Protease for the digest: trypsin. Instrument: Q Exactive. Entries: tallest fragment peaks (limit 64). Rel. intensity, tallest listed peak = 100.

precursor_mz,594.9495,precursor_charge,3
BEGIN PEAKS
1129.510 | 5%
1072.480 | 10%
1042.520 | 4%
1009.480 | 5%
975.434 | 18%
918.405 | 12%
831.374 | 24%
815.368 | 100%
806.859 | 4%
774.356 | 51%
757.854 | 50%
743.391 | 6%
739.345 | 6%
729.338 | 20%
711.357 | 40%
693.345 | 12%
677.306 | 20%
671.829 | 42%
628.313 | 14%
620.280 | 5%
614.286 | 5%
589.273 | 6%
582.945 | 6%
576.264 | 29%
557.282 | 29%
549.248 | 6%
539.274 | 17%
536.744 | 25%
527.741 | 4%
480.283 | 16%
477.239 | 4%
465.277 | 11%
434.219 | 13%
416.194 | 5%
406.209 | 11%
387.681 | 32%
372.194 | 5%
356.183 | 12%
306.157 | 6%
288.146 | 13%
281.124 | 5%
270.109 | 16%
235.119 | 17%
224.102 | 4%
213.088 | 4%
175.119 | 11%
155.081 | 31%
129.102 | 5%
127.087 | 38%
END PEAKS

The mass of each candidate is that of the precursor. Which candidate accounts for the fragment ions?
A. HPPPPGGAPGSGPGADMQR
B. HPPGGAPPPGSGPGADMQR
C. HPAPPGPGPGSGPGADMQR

Candidate C. Matched b and y ion counts: 17 for A, 17 for B and 21 for C.

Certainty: 0.99
Annotation: internal-PG-CO = 127.087, internal-PG = 155.081, y(1) = 175.119, b(2) = 235.119, b(3)-H2O = 288.146, b(3) = 306.157, b(8)²⁺ = 356.183, y(7)²⁺ = 387.681, internal-PPGPG = 406.209, y(8)²⁺ = 416.194, y(3) = 434.219, y(11)-H2O²⁺ = 527.741, y(11)²⁺ = 536.744, b(6)-H2O = 539.274, y(4) = 549.248, b(6) = 557.282, prec-NH3³⁺ = 589.273, y(5) = 620.280, y(6) = 677.306, b(8)-H2O = 693.345, b(8) = 711.357, y(16)²⁺ = 739.345, y(7) = 774.356, y(8) = 831.374, y(9) = 918.405, y(10) = 975.434, b(12) = 1009.480, y(11) = 1072.480, y(12) = 1129.510